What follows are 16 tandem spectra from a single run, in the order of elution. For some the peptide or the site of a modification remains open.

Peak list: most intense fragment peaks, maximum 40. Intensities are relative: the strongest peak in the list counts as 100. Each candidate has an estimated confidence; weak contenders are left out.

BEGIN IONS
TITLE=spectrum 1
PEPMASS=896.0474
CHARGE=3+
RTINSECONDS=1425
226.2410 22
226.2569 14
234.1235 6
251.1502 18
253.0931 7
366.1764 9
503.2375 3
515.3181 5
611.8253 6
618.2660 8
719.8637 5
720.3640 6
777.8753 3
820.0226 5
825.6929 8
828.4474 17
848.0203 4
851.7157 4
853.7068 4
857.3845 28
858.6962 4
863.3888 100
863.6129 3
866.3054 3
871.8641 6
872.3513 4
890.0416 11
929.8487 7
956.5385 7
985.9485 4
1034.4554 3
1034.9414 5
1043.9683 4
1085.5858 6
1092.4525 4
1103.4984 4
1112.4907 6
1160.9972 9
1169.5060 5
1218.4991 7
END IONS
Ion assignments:
ion	m/z
b2	251.1502
int. HD	253.0931
b3	366.1764
b4	503.2375
y5	515.3181
y11++	611.8253
b5	618.2660
y13++	719.8637
y13++ 13C	720.3640
y8	828.4474
p-H3PO4+++	863.3888
p-H2O+++	890.0416
b16++	929.8487
y9	956.5385
y19-H3PO4++	985.9485
y19++	1034.9414
y10	1085.5858
y20++	1092.4525
y22-H3PO4++	1169.5060
y22++	1218.4991
What it could be:
- IHDHDSS(+79.97)SSSDSEHEKPESPSALK - long shot
- IHDHDSSS(+79.97)SSDSEHEKPESPSALK - long shot
- IHDHDSSSS(+79.97)SDSEHEKPESPSALK - long shot
- IHDHDS(+79.97)SSSSDSEHEKPESPSALK - long shot
Too few site-determining ions to place the modification firmly.

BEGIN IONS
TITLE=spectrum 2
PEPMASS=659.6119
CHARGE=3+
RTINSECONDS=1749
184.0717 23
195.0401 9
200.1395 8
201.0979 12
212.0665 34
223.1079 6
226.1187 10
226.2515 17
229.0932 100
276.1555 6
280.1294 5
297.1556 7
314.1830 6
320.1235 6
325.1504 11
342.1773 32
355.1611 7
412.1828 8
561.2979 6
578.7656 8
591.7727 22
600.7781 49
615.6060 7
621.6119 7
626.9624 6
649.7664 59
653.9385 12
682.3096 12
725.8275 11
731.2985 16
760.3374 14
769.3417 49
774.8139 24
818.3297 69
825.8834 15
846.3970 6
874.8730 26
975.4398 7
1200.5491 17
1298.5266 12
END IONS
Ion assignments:
ion	m/z
a2	201.0979
b2-NH3	212.0665
int. PQ	226.1187
b2	229.0932
y2	276.1555
a3	314.1830
b3-NH3	325.1504
b3	342.1773
int. PQE	355.1611
b4-NH3	412.1828
y4	561.2979
y10-H3PO4++	600.7781
y10++	649.7664
p-NH3+++	653.9385
y11-H3PO4++	682.3096
y12-H3PO4++	725.8275
y11++	731.2985
y13-H3PO4++	769.3417
y12++	774.8139
y13++	818.3297
y14-H3PO4++	825.8834
y7-H3PO4	846.3970
y14++	874.8730
y8-H3PO4	975.4398
y10-H3PO4	1200.5491
y10	1298.5266
What it could be:
- NNISSYPQETS(+79.97)DREEK - likely
- NNISSYPQET(+79.97)SDREEK - long shot
Too few site-determining ions to place the modification firmly.

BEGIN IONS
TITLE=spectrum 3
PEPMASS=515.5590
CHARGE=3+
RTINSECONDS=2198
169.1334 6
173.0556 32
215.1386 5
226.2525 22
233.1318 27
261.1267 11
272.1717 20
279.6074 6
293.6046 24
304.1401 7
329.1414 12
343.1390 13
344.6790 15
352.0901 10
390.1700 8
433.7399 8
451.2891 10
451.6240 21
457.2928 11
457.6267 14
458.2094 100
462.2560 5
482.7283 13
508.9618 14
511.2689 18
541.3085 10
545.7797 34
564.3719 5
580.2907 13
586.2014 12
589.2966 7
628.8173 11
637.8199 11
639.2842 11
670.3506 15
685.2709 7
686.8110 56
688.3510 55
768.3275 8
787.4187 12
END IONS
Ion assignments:
ion	m/z
b2	173.0556
y6++	344.6790
int. PSS(+79.97)	352.0901
y12+++	458.2094
y4	462.2560
y9++	511.2689
y10-H3PO4++	545.7797
int. PSS(+79.97)PH	586.2014
y11-H3PO4++	589.2966
y12-H3PO4++	637.8199
int. PSS(+79.97)PHV	685.2709
y12++	686.8110
y6	688.3510
y7	787.4187
What it could be:
- GDPSS(+79.97)PHVPEESVK - near certain
Precursor error: -0.3 ppm

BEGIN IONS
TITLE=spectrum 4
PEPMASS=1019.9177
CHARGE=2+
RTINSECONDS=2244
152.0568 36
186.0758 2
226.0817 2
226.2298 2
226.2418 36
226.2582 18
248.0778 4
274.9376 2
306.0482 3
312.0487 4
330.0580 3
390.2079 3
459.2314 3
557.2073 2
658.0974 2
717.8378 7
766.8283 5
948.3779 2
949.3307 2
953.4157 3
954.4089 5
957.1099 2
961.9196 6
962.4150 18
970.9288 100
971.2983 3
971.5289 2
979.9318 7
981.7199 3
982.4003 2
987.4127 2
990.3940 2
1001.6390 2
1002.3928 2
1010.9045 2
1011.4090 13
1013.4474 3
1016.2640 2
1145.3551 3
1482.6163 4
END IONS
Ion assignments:
ion	m/z
y4	390.2079
y5-H3PO4	459.2314
y5	557.2073
y14-H3PO4++	717.8378
y14++	766.8283
p-H3PO4++	970.9288
p-H2O++	1010.9045
b9	1011.4090
b13	1482.6163
What it could be:
- NYNDSAAFQAERDS(+79.97)SAGR - toss-up

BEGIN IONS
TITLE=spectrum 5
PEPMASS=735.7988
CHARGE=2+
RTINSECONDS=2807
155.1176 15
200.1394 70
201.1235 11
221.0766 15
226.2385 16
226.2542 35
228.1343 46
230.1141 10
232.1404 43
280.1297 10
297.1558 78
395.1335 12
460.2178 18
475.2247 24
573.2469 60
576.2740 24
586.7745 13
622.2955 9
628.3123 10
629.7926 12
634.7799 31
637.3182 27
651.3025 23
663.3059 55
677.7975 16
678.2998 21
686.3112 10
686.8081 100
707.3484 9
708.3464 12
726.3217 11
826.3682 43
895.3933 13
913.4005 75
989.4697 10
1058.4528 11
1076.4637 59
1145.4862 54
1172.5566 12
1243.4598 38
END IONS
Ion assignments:
ion	m/z
a2	200.1394
b2	228.1343
int. TGA	230.1141
y2	232.1404
y6-NH3++	280.1297
b3-H3PO4	297.1558
b3	395.1335
b4-H3PO4	460.2178
y5	475.2247
y11-H3PO4++	573.2469
y6	576.2740
y12-H3PO4++	629.7926
y7	663.3059
p-H3PO4++	686.8081
y8	826.3682
y9-H2O	895.3933
y9	913.4005
y10-H2O	1058.4528
y10	1076.4637
y11-H3PO4	1145.4862
y11	1243.4598
What it could be:
- NLS(+79.97)YSYSTGADGR - near certain
Precursor error: +0.4 ppm; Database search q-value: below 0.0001

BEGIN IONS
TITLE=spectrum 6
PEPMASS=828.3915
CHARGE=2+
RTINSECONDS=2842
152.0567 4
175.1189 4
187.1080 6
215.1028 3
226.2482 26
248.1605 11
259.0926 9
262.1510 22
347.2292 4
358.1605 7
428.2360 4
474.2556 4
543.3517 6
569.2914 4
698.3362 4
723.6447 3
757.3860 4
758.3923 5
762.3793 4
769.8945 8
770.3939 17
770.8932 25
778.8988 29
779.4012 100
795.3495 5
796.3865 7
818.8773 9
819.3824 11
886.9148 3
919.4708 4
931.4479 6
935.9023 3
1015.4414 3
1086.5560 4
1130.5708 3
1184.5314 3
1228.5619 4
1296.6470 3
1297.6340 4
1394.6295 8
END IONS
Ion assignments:
ion	m/z
y1	175.1189
int. EE	259.0926
y2	262.1510
b3	428.2360
p-H3PO4++	779.4012
p-H2O++	819.3824
y10-H3PO4	1130.5708
b11-H3PO4	1296.6470
b11	1394.6295
What it could be:
- RRDSEES(+79.97)LLLDSR - toss-up
- RRDS(+79.97)EESLLLDSR - long shot
Too few site-determining ions to place the modification firmly.
Species: Arabidopsis thaliana

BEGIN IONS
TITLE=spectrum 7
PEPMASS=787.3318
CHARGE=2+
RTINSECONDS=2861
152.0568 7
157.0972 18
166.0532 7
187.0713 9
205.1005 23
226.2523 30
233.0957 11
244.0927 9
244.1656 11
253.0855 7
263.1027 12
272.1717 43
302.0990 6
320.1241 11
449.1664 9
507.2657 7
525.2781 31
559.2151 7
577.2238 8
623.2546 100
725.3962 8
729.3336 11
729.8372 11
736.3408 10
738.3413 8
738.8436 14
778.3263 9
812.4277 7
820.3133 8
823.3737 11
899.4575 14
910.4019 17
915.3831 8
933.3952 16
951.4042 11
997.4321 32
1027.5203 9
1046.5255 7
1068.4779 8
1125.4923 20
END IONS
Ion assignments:
ion	m/z
int. GE	187.0713
int. GEG	244.0927
b2	263.1027
y2	272.1717
int. DGE	302.0990
b3	320.1241
b4	449.1664
y5-H3PO4	525.2781
b6-H2O	559.2151
b6	577.2238
y5	623.2546
y7-H3PO4	725.3962
y6	736.3408
p-H3PO4++	738.3413
p-H3PO4++ 13C	738.8436
p-H2O++	778.3263
y8-H3PO4	812.4277
b9-H2O	820.3133
y7	823.3737
y9-H3PO4	899.4575
y8	910.4019
b10-H2O	933.3952
b10	951.4042
y9	997.4321
y11-H3PO4	1027.5203
y10	1068.4779
y11	1125.4923
What it could be:
- FDGEGASSSIPSS(+79.97)PR - very likely
Precursor error: +2.1 ppm; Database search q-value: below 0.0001; Species: Arabidopsis thaliana

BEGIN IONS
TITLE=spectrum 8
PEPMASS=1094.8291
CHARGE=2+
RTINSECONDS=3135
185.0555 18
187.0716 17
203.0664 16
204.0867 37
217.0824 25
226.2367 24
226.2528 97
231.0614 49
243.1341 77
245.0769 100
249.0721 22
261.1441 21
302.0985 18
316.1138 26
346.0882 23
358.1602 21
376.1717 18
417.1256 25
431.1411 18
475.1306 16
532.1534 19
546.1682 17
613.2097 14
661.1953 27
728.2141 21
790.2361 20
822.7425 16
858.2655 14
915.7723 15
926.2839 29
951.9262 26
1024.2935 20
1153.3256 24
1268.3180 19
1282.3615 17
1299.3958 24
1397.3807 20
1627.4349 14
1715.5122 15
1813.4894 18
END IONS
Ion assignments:
ion	m/z
y2-H2O	243.1341
y2	261.1441
int. DDA	302.0985
int. ADE	316.1138
int. DDD	346.0882
y3-H2O	358.1602
y3	376.1717
int. DDDA	417.1256
int. DADE	431.1411
int. EDDD	475.1306
b6	728.2141
b8-H3PO4	926.2839
b10	1268.3180
b11-H3PO4	1299.3958
b11	1397.3807
b13	1627.4349
b15-H3PO4	1715.5122
b15	1813.4894
What it could be:
- QSS(+79.97)ETDS(+79.97)EDEEDDDADEL - long shot
- QS(+79.97)SETDS(+79.97)EDEEDDDADEL - long shot
- QSSET(+79.97)DS(+79.97)EDEEDDDADEL - long shot
Too few site-determining ions to place the modification firmly.

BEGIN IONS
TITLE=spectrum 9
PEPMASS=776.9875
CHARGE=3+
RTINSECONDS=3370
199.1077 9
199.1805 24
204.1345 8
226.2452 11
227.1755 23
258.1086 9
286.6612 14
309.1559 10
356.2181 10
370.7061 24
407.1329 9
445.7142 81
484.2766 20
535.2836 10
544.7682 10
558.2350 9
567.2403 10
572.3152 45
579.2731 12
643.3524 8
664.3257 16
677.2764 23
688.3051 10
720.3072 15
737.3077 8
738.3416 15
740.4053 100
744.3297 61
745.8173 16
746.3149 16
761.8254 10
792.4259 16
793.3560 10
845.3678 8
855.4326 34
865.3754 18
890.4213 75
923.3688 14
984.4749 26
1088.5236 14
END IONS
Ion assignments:
ion	m/z
y2	204.1345
p-H3PO4+++	744.3297
What it could be:
- DAQRNSSSKEDES(+79.97)FGMFEGK - long shot
- DAQRNS(+79.97)SSKEDESFGMFEGK - long shot
- DAQRNSS(+79.97)SKEDESFGMFEGK - long shot
- DAQRNSSS(+79.97)KEDESFGMFEGK - long shot
Too few site-determining ions to place the modification firmly.

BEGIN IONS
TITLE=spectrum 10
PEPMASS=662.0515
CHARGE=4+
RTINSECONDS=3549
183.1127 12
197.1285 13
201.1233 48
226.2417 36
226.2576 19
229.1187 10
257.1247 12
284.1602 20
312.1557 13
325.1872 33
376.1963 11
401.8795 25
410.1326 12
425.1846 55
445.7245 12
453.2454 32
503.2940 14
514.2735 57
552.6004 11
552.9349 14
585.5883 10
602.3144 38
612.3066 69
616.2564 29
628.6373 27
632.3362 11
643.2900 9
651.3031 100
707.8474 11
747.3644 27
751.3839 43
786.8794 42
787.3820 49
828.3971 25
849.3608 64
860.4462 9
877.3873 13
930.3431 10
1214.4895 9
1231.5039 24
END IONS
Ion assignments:
ion	m/z
b2-H2O	183.1127
int. PV	197.1285
b2	201.1233
int. QQ	257.1247
b3-H2O	284.1602
int. PVQ	325.1872
y7-H3PO4++	376.1963
y7++	425.1846
int. PVQQ	453.2454
y4	514.2735
y11-H3PO4++	602.3144
y11++	651.3031
y12++	707.8474
y7-H3PO4	751.3839
y7	849.3608
b12-NH3	1214.4895
b12	1231.5039
What it could be:
- VTTPSEEDSNNGLPVQQPGT(+79.97)PNQR - toss-up

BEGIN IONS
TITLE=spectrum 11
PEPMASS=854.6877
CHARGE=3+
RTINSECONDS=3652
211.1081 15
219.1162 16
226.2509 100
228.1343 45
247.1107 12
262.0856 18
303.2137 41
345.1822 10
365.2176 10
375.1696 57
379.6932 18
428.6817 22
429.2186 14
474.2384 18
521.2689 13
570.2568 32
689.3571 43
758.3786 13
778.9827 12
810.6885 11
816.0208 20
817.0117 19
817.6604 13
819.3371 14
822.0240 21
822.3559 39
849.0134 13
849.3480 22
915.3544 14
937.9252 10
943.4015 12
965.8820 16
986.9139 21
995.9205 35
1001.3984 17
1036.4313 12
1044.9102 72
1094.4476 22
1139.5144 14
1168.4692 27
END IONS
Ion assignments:
ion	m/z
b2-NH3	211.1081
int. M(+15.99)V-CO	219.1162
b2	228.1343
int. M(+15.99)V	247.1107
int. NM(+15.99)	262.0856
y2	303.2137
y6++	345.1822
b3	375.1696
y7-H3PO4++	379.6932
y7++	428.6817
b4	474.2384
y10-H3PO4++	521.2689
y10++	570.2568
y6	689.3571
y7-H3PO4	758.3786
y21+++	778.9827
p-H3PO4+++	822.0240
p-H3PO4+++ 13C	822.3559
p-NH3+++	849.0134
p-NH3+++ 13C	849.3480
y16++	915.3544
y17++	965.8820
y19-H3PO4++	995.9205
y18++	1001.3984
y19++	1044.9102
y20++	1094.4476
y10	1139.5144
What it could be:
- LNM(+15.99)VSATSFDSSS(+79.97)PSVS(+79.97)PSSDKR - toss-up
- LNM(+15.99)VSATSFDSS(+79.97)SPSVS(+79.97)PSSDKR - long shot
- LNM(+15.99)VSATSFDS(+79.97)SSPSVS(+79.97)PSSDKR - long shot
- LNM(+15.99)VSATS(+79.97)FDSSSPSVS(+79.97)PSSDKR - long shot
Too few site-determining ions to place the modification firmly.

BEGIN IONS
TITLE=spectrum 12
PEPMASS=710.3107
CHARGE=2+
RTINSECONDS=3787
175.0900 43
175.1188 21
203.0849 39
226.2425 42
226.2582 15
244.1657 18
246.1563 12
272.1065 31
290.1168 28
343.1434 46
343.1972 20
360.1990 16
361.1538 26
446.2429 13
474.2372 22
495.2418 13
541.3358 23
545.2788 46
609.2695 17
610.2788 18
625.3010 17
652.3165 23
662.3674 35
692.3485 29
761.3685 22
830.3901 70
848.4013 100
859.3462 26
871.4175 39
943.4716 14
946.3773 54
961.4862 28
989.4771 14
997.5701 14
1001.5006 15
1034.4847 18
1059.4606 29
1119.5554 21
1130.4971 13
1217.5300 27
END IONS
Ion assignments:
ion	m/z
a2	175.0900
y1	175.1188
b2	203.0849
y2	246.1563
b3-H2O	272.1065
b3	290.1168
b4-H2O	343.1434
y3	360.1990
b4	361.1538
a5	446.2429
b5	474.2372
y5	545.2788
y11++	609.2695
y6	692.3485
y7-H3PO4	761.3685
y8-H3PO4	848.4013
y7	859.3462
y8	946.3773
y9-H3PO4	961.4862
y9	1059.4606
y11-H3PO4	1119.5554
y10	1130.4971
y11	1217.5300
What it could be:
- AMSALSS(+79.97)FGQNAR - near certain
Precursor error: +3.9 ppm; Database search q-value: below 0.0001

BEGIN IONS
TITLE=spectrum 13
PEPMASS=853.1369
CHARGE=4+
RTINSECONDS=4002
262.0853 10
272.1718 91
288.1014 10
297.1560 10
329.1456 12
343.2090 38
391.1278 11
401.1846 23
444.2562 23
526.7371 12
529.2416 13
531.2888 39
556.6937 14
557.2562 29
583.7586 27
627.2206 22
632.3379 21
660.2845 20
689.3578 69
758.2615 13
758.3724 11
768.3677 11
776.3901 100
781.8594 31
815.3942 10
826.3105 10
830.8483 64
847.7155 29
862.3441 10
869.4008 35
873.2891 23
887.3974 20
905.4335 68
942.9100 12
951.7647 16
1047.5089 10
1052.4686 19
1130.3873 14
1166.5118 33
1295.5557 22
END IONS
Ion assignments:
ion	m/z
int. QPA	297.1560
int. AEQ	329.1456
b5	557.2562
y14-H3PO4++	781.8594
y14++	830.8483
y22+++	847.7155
b8	869.4008
y15++	887.3974
y16-NH3++	942.9100
y25+++	951.7647
y9	1047.5089
What it could be:
- VEAEQPSQPAQSQQQLPEGYS(+79.97)PIHSSEYSK - toss-up

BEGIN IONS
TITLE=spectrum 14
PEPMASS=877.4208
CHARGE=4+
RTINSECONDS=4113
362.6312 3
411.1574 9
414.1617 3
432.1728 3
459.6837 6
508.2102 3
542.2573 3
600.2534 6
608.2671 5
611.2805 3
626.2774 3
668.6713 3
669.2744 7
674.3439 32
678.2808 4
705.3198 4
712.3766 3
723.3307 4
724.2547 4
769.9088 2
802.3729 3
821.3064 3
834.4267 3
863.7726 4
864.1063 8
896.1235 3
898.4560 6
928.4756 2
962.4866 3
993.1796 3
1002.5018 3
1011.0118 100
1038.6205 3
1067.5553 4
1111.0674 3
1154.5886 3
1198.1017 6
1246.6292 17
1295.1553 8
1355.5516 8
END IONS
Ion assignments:
ion	m/z
b5-H3PO4	432.1728
int. PQQEQ	611.2805
b7-H3PO4	626.2774
y16+++	674.3439
b8-H3PO4	723.3307
b7	724.2547
y12++	769.9088
b8	821.3064
y13++	834.4267
y22+++	863.7726
y22+++ 13C	864.1063
y23+++	896.1235
y14++	898.4560
y24+++	928.4756
y15++	962.4866
y26+++	993.1796
y16-NH3++	1002.5018
y16++	1011.0118
y8	1038.6205
y17++	1067.5553
y18++	1111.0674
y19++	1154.5886
y20++	1198.1017
y21++	1246.6292
y22++	1295.1553
b14-H2O	1355.5516
What it could be:
- STSSS(+79.97)PPPPPPSSSLPQQEQEQDQQQLPLRR - toss-up
- S(+79.97)TSSSPPPPPPSSSLPQQEQEQDQQQLPLRR - long shot
- STSS(+79.97)SPPPPPPSSSLPQQEQEQDQQQLPLRR - long shot
- STS(+79.97)SSPPPPPPSSSLPQQEQEQDQQQLPLRR - long shot
Too few site-determining ions to place the modification firmly.

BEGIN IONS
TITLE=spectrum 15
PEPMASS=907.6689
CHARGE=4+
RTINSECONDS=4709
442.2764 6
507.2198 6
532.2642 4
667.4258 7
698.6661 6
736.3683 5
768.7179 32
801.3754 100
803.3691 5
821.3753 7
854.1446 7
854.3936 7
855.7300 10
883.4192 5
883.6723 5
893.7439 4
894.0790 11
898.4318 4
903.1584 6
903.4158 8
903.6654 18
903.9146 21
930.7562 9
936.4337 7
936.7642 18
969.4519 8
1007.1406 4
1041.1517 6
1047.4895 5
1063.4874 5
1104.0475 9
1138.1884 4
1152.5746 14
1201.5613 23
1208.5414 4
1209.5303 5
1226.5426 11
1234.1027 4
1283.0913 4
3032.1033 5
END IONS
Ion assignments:
ion	m/z
y4	442.2764
b5	507.2198
y6	667.4258
y22+++	801.3754
b8-H2O	803.3691
b8	821.3753
y23+++	855.7300
y24+++	893.7439
y24+++ 13C	894.0790
p-H2O++++	903.1584
p-NH3++++	903.4158
p-NH3++++ 13C	903.6654
p-NH3++++ 13C2	903.9146
y25+++	936.4337
y25+++ 13C	936.7642
y26+++	969.4519
y28+++	1041.1517
b10	1063.4874
y21-H3PO4++	1104.0475
y31+++	1138.1884
y22-H3PO4++	1152.5746
y22++	1201.5613
b11-H2O	1208.5414
b11	1226.5426
y23-H3PO4++	1234.1027
y23++	1283.0913
What it could be:
- SQSGFSQVQNYPPDSDNSRPPGFETAS(+79.97)PKPGIR - likely
- SQSGFSQVQNYPPDS(+79.97)DNSRPPGFETASPKPGIR - long shot
- SQSGFSQVQNYPPDSDNSRPPGFET(+79.97)ASPKPGIR - long shot
- SQSGFSQVQNYPPDSDNS(+79.97)RPPGFETASPKPGIR - long shot
Too few site-determining ions to place the modification firmly.

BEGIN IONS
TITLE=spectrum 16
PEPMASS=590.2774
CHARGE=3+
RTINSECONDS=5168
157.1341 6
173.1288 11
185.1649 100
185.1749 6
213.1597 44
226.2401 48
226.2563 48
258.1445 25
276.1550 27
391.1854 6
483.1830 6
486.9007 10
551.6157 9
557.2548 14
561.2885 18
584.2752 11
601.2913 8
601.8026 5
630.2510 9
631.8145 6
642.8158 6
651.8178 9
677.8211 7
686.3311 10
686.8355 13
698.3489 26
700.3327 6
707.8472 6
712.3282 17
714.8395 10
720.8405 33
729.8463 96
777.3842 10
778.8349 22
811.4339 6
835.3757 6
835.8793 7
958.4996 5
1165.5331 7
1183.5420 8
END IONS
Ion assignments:
ion	m/z
a2	185.1649
b2	213.1597
y2-H2O	258.1445
y2	276.1550
y3	391.1854
y14+++	557.2548
y5	561.2885
p-H2O+++	584.2752
y10++	601.2913
y11-H2O++	642.8158
y11++	651.8178
y12-H3PO4++	686.3311
y12-H3PO4++ 13C	686.8355
y6	698.3489
y13-H3PO4++	729.8463
y13++	778.8349
y7	811.4339
y14++	835.3757
y14++ 13C	835.8793
y8	958.4996
What it could be:
- VLSS(+79.97)TENFIHGLDEK - toss-up
- VLSST(+79.97)ENFIHGLDEK - toss-up
Too few site-determining ions to place the modification firmly.

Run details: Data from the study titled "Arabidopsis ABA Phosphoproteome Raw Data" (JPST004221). The sample analysed here came from Arabidopsis thaliana. The sample: strain: Col-0; genotype: wild type; material: root; treatment: abscisic acid (ABA); dose: 50 µM; time: 0 min; extract: phosphopeptide enrichment (HAMMOC). Enzymatic digestion was performed using trypsin. Measured on Q Exactive (HCD).